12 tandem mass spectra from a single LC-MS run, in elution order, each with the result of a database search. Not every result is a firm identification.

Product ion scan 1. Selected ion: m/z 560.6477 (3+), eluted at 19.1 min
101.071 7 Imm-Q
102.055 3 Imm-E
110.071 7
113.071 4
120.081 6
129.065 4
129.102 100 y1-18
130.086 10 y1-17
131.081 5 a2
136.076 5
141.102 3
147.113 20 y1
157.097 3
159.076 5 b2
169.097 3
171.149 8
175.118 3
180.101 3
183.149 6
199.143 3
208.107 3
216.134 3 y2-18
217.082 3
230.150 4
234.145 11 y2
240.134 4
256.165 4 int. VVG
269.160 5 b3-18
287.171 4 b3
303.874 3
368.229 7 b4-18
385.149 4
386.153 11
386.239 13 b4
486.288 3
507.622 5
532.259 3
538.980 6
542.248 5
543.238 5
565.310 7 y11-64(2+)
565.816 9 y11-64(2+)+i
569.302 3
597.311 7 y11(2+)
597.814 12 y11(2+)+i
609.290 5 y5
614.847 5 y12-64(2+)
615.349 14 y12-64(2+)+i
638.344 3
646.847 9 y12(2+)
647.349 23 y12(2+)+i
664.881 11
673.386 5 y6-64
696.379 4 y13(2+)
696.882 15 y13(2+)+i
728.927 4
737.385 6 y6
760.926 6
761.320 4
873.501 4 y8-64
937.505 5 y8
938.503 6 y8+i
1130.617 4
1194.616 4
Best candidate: GTKVVGAQSLKEM[Oxidation]VSK via the M+2 peak
Chance of being right: 99%
Competing matches: none in contention
Theoretical neutral mass: 1676.9131 Da | Matched intensity: 68% | Stretches of unproven order: G1-T2, G6-Q8, S9-L10, E12-V14

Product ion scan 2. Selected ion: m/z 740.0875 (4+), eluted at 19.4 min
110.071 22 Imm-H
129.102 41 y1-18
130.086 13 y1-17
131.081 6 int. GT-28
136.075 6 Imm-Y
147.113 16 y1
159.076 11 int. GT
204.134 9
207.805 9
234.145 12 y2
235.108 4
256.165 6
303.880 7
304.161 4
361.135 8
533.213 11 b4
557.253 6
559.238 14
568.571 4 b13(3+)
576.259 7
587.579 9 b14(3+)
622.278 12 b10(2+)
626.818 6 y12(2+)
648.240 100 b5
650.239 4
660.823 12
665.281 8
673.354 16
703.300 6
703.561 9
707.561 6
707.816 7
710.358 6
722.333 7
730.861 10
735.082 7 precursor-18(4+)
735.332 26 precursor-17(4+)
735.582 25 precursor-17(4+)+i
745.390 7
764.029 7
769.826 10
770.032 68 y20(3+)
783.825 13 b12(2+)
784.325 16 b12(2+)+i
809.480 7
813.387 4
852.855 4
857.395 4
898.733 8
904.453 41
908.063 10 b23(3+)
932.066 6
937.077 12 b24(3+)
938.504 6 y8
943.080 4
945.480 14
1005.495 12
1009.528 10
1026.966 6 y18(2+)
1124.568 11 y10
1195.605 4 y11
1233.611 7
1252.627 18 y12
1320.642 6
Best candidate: RC[Carbamidomethyl]TDDVRPQDC[Carbamidomethyl]YHGAGEQYRGTVSK via the M+2 peak
Chance of being right: 90%
Competing matches: none in contention
Theoretical neutral mass: 2954.3148 Da | Matched intensity: 61% | Stretches of unproven order: R1-D4, V6-R7, P8-D10, C11-Y12, G16-E17, Q18-V23

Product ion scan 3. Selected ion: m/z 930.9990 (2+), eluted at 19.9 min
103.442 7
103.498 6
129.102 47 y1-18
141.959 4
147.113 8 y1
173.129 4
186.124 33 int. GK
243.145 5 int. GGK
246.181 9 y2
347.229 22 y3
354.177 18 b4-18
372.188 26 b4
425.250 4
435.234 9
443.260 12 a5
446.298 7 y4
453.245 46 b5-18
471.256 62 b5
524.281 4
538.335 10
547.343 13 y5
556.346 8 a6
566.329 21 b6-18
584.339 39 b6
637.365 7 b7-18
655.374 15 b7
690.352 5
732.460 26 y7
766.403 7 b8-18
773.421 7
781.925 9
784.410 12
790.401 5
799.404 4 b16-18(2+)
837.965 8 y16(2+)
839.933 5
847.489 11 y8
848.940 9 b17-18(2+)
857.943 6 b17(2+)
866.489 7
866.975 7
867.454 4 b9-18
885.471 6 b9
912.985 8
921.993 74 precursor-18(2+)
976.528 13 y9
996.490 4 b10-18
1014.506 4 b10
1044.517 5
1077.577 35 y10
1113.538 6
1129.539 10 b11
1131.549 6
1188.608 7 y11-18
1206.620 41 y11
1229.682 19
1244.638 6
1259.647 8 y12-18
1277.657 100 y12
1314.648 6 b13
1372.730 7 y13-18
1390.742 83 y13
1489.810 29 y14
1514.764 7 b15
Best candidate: EGGKVIAETEN[Deamidated]GKTVTVK
Chance of being right: 99%
Competing matches: none in contention
Theoretical neutral mass: 1859.9840 Da | Mass error: -0.3 ppm | Matched intensity: 85% | Stretches of unproven order: E1-G2, G3-K4, G12-K13

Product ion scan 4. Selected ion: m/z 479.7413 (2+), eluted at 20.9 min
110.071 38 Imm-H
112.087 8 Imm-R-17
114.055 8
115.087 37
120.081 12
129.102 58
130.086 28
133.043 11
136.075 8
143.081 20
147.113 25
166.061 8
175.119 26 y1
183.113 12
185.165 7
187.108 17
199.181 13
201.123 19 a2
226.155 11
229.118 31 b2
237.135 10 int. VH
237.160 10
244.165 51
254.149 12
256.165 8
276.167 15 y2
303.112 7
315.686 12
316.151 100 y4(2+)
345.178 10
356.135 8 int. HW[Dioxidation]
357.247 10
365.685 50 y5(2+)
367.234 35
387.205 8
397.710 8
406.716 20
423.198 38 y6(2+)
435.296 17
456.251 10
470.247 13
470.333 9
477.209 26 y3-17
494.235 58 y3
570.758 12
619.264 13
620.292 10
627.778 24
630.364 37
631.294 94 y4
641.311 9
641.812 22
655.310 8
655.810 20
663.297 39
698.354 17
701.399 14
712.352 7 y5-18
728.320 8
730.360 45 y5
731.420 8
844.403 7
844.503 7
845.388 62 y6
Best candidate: IDVHW[Dioxidation]TR
Chance of being right: 90%
Competing matches: none in contention
Theoretical neutral mass: 957.4668 Da | Mass error: +1.3 ppm | Matched intensity: 45% | Stretches of unproven order: none

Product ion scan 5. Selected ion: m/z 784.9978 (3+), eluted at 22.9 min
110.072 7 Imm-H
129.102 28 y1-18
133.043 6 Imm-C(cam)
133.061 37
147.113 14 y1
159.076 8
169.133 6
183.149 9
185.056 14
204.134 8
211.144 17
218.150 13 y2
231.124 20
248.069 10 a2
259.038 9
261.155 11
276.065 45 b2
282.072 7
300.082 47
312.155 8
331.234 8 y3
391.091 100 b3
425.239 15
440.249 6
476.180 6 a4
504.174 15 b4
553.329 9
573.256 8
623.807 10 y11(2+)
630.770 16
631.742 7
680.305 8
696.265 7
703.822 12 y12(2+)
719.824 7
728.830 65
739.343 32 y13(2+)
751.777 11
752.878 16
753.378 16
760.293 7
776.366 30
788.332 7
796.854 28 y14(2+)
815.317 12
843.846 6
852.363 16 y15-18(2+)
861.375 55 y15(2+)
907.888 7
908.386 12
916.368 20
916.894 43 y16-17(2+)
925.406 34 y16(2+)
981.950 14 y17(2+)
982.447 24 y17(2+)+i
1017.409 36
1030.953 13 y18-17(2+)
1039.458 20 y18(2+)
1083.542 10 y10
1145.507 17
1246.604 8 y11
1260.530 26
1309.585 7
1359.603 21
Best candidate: DC[Carbamidomethyl]DLQEDAC[Carbamidomethyl]YNC[Carbamidomethyl]GR[Methyl]GGHIAK
Chance of being right: 80%
Competing matches: none in contention

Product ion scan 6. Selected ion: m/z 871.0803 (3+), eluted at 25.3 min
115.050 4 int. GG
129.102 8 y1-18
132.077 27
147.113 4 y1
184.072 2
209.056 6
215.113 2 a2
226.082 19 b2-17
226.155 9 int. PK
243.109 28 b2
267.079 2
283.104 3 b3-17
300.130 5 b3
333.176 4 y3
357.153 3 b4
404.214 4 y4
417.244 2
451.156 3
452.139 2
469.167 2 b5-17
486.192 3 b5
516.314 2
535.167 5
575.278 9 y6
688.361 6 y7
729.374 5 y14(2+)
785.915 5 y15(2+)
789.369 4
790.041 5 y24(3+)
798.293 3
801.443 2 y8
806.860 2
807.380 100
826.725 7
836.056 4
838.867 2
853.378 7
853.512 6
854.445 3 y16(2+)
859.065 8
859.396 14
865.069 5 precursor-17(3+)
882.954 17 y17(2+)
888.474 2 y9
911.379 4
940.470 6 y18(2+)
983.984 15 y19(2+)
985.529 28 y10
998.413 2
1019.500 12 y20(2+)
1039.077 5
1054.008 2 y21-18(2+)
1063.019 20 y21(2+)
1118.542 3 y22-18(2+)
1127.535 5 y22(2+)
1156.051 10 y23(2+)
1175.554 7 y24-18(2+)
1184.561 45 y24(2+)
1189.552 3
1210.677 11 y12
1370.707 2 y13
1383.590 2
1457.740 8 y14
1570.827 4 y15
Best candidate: NQGGESASDGHISC[Carbamidomethyl]PKPSIIGNAGEK via the M+1 peak
Chance of being right: 99%
Competing matches: none in contention
Theoretical neutral mass: 2609.2140 Da | Matched intensity: 59% | Stretches of unproven order: N1-Q2, P15-K16, G21-N22, G24-E25

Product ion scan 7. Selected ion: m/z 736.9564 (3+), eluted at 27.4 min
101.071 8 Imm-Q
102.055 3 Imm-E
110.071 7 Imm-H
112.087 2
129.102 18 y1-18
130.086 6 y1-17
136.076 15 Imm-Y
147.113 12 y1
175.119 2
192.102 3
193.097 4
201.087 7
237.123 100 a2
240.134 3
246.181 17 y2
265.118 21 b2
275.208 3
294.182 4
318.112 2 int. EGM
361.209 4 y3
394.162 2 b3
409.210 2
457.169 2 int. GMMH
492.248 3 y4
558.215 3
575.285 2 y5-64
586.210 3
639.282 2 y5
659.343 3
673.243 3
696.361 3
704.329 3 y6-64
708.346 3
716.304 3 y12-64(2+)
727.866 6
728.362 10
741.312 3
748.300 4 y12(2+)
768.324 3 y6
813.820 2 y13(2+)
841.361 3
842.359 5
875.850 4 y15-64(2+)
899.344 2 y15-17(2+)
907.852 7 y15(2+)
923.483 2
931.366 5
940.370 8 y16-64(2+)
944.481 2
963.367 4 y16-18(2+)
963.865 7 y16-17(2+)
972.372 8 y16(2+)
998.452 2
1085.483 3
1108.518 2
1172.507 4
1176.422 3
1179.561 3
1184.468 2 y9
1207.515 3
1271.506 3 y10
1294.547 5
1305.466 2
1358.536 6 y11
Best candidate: TYEGMMHSSC[Carbamidomethyl]QQEM[Oxidation]MDVK via the M+1 peak
Chance of being right: 95%
Competing matches: none in contention
Theoretical neutral mass: 2206.8462 Da | Matched intensity: 73% | Stretches of unproven order: T1-Y2, G4-M5, C10-Q12

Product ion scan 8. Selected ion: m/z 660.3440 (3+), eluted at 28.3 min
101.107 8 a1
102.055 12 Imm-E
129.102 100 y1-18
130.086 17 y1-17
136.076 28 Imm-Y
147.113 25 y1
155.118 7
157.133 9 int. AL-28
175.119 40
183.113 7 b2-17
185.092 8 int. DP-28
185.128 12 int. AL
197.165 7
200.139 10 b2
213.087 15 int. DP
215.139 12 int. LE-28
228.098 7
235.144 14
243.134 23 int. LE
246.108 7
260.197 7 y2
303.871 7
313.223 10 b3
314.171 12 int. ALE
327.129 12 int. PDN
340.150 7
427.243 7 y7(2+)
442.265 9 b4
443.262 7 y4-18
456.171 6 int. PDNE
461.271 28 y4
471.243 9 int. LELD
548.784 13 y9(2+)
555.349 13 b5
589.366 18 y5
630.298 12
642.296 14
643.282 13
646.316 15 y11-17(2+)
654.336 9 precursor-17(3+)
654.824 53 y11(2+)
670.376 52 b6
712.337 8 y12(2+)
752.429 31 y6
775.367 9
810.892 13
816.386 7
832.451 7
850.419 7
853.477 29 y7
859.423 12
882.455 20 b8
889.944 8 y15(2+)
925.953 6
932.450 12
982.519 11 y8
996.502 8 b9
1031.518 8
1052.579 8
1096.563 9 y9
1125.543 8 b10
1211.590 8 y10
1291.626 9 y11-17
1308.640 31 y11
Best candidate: KALELDPDNETYKSNLK via the M+1 peak
Chance of being right: 99%
Competing matches: none in contention
Theoretical neutral mass: 1977.0055 Da | Matched intensity: 77% | Stretches of unproven order: K1-A2, S14-N15

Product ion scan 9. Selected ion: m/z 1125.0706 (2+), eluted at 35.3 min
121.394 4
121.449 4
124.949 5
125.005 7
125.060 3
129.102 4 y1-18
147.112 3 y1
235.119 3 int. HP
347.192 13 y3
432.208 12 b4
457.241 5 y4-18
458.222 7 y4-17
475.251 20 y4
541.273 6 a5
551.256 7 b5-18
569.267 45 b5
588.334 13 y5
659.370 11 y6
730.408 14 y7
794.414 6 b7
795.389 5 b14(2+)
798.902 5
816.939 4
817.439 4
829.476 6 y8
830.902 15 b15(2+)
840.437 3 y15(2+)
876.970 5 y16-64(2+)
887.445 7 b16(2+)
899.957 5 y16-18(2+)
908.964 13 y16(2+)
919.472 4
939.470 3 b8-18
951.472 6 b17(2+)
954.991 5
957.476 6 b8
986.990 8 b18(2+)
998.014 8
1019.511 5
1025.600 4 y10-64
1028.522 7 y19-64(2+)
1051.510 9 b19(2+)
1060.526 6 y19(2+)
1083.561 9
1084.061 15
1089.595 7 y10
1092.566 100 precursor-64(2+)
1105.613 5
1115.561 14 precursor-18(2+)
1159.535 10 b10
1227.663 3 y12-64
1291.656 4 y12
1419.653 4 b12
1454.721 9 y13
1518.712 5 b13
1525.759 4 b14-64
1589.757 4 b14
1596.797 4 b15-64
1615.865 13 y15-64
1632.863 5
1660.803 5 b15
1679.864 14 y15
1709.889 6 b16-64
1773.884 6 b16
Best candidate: KSTDHPKYSDM[Oxidation]IVAAIQAEK via the M+1 peak
Chance of being right: 99%
Competing matches: none in contention
Theoretical neutral mass: 2247.1205 Da | Matched intensity: 84% | Stretches of unproven order: S2-D4, P6-K7, S9-D10, M11-I12

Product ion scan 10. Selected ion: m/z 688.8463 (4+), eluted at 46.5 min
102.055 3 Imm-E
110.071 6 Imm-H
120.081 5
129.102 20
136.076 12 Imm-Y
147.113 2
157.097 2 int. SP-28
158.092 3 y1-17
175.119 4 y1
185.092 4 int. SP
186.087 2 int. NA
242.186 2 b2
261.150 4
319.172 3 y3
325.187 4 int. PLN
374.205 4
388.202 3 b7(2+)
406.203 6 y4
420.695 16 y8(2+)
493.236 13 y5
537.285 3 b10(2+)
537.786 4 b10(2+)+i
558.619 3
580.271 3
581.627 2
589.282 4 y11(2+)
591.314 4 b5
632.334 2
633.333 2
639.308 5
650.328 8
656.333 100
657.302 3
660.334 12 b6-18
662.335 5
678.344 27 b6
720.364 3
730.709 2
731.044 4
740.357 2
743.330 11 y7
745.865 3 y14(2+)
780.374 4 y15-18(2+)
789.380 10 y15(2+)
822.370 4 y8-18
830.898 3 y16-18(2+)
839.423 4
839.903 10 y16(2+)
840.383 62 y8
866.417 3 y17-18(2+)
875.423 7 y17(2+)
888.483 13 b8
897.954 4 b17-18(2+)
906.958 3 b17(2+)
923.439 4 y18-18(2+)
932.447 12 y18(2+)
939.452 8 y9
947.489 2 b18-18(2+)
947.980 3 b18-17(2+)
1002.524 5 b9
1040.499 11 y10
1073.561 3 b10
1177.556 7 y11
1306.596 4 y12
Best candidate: KIYADSPLNATSALEHTVPSYSSSGR via the M+1 peak
Chance of being right: 99%
Competing matches: none in contention
Theoretical neutral mass: 2750.3511 Da | Matched intensity: 65% | Stretches of unproven order: K1-I2, Y3-D5, A13-L14, S20-Y21, S24-G25

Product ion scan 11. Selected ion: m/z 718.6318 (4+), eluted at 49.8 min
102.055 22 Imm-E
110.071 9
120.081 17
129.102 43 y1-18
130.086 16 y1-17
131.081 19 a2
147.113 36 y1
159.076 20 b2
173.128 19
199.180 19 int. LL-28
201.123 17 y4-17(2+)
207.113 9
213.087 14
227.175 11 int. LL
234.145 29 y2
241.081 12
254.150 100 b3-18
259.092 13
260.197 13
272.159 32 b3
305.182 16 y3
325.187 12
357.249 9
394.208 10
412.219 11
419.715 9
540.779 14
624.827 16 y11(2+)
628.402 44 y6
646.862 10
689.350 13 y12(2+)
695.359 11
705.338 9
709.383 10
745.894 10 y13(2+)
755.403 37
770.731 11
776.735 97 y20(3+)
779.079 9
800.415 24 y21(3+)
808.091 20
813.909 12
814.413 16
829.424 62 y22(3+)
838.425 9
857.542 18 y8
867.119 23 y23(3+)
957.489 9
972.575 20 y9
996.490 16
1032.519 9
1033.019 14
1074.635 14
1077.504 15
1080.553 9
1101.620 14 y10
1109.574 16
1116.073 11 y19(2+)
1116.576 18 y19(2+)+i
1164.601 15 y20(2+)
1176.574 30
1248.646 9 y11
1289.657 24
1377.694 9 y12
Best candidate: ASLLSAPPC[Carbamidomethyl]RDIVIEM[Oxidation]EDTKPLLASK via the M+1 peak
Chance of being right: 99%
Competing matches: none in contention
Theoretical neutral mass: 2869.4929 Da | Matched intensity: 62% | Stretches of unproven order: A1-S2, P8-V13, T19-K20, P21-L23

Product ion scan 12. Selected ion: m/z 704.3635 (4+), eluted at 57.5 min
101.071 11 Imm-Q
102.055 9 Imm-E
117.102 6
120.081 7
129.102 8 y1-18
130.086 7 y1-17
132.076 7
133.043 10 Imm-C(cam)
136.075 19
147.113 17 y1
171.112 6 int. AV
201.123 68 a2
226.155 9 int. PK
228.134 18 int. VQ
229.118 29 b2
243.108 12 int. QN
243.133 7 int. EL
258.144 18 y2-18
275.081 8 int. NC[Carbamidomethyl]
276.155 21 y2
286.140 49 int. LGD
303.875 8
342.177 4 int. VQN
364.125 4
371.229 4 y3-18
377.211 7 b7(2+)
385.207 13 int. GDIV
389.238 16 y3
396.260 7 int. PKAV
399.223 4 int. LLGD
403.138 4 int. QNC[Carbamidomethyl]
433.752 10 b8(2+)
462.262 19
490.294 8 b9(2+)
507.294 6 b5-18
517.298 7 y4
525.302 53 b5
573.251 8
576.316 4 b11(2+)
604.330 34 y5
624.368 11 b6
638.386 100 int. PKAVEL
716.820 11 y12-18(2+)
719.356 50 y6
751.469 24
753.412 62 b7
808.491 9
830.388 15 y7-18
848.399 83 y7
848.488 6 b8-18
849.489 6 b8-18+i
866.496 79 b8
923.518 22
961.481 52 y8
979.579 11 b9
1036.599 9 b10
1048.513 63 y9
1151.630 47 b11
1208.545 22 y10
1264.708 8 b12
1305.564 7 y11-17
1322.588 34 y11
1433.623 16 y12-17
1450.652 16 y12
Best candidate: DLPKAVELLGDIVQNC[Carbamidomethyl]SLEDSQIEK via the M+1 peak
Chance of being right: 99%
Competing matches: none in contention
Theoretical neutral mass: 2812.4164 Da | Matched intensity: 90% | Stretches of unproven order: D1-L2, P3-A5

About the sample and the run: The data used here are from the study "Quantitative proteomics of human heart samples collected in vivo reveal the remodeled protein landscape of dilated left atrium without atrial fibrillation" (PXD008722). Sampled organism(s): Homo sapiens. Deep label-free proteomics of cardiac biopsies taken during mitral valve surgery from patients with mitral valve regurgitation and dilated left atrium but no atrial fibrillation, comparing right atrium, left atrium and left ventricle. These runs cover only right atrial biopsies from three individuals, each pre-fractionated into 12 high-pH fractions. The sample: material: right atrium biopsy; clinical group: mitral valve regurgitation; fraction: 1. The digest was prepared with trypsin. Tandem mass spectra were obtained on Q Exactive by means of HCD fragmentation.